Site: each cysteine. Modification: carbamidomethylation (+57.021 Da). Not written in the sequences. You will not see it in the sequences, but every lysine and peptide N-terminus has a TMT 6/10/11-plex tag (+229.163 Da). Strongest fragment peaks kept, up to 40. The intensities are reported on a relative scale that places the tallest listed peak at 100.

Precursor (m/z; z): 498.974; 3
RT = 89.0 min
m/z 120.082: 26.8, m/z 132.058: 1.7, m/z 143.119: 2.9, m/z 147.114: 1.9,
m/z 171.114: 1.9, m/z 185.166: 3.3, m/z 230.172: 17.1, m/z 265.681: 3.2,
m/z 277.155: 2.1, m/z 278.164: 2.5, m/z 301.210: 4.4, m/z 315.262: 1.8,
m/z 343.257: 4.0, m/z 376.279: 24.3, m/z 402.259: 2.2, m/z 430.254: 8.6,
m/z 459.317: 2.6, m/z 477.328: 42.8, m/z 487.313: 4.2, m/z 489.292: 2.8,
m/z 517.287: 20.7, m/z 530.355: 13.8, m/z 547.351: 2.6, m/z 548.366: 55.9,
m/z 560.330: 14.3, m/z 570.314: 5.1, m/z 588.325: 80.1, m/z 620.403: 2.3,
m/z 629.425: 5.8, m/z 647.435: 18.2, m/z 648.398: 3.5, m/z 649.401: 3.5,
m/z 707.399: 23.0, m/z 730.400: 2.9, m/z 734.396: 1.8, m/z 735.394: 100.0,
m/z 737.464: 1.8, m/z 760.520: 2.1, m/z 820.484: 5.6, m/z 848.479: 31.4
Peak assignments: y1 +K at 376.279, y2 +T at 477.328, y3 +A at 548.366, y4 +V at 647.435, y5 +L at 760.520, b1 +A at 301.210, b2 +E at 430.254, b3 +S at 517.287, b4 +A at 588.325, b5 +F at 735.394, b6 +L at 848.479, y2-18 at 459.317, y3-18 at 530.355, y3-18^2 at 265.681, y4-18 at 629.425, b4-18 at 570.314, a2 at 402.259, a3 at 489.292, a4 at 560.330, a5 at 707.399, a6 at 820.484, internal VA-28 at 143.119, internal VA at 171.114, immonium F at 120.082, intact tag at 230.172
First choice: AESAFLVATK
Chance of being right: 0.99
Elemental formula: C63[13C]8H117N13[15N]2O19
Monoisotopic mass: 1493.8859 Da
Backbone bonds with an ion: 9 of 9
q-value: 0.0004
Protein's organism: Desulfitobacterium hafniense
Measured neutral mass: 1493.900 Da

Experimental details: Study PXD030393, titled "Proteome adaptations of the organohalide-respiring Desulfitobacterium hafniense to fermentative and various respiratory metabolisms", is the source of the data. The sample is from Desulfitobacterium hafniense DCB-2. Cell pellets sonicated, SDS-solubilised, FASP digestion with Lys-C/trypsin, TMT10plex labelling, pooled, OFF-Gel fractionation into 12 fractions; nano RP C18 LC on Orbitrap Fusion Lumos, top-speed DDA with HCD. Recorded for this sample: strain: DCB-2; material: cells; extract: OFF-Gel peptide fraction; fraction: 06. The proteins underwent trypsin digestion. These are HCD spectra acquired on Orbitrap Fusion Lumos.